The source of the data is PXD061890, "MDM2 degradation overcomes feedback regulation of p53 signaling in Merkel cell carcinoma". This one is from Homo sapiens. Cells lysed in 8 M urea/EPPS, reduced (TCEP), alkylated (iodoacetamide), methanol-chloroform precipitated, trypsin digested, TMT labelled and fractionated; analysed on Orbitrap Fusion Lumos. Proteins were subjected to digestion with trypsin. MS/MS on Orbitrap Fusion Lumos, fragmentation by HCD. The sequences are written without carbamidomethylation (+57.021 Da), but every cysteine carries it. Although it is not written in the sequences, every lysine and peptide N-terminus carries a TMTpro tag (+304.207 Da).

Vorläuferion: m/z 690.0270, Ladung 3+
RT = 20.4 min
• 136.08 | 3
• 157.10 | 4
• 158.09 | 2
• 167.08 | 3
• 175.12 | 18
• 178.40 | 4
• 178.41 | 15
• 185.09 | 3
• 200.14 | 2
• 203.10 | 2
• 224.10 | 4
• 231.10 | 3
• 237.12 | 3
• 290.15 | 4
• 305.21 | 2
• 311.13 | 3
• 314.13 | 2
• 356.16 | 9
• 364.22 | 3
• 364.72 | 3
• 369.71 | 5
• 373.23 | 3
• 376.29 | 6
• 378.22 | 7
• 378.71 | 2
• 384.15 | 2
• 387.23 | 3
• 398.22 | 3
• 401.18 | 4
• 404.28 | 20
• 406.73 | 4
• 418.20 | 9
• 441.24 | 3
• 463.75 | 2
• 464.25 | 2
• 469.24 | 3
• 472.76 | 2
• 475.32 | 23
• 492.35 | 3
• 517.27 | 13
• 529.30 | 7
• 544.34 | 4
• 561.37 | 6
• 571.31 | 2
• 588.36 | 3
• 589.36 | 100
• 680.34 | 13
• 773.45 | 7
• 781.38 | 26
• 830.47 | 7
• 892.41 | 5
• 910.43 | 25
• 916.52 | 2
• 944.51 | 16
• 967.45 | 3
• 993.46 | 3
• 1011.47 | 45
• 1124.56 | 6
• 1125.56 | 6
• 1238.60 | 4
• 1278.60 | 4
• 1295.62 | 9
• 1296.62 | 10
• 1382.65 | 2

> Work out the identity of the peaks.
175.12 (y(1)), 290.15 (y(2)), 418.20 (y(3)), 517.27 (y(4)), 680.34 (y(5)), 781.38 (y(6)), 910.43 (y(7)), 1011.47 (y(8)), 1124.56 (y(9)), 1238.60 (y(10)), 1295.62 (y(11)), 1382.65 (y(12)), 404.28 (b(1)), 475.32 (b(2)), 589.36 (b(3)), 773.45 (b(5)), 830.47 (b(6)), 944.51 (b(7)), 158.09 (y(1)-NH3), 401.18 (y(3)-NH3), 892.41 (y(7)-H2O), 993.46 (y(8)-H2O), 1278.60 (y(11)-NH3), 376.29 (a(1)), 561.37 (a(3)), 916.52 (a(7)), 157.10 (int. PS-CO), 167.08 (int. PS-H2O), 185.09 (int. PS), 203.10 (int. TE-CO), 231.10 (int. TE), 356.16 (int. NPSG), 469.24 (int. PSGNL), 136.08 (immonium Y), 305.21 (cleaved tag), 1125.56 (y(9) iso1), 1296.62 (y(11) iso1)

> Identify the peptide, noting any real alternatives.
1. VANPSGNLTETYVQDR - 0.99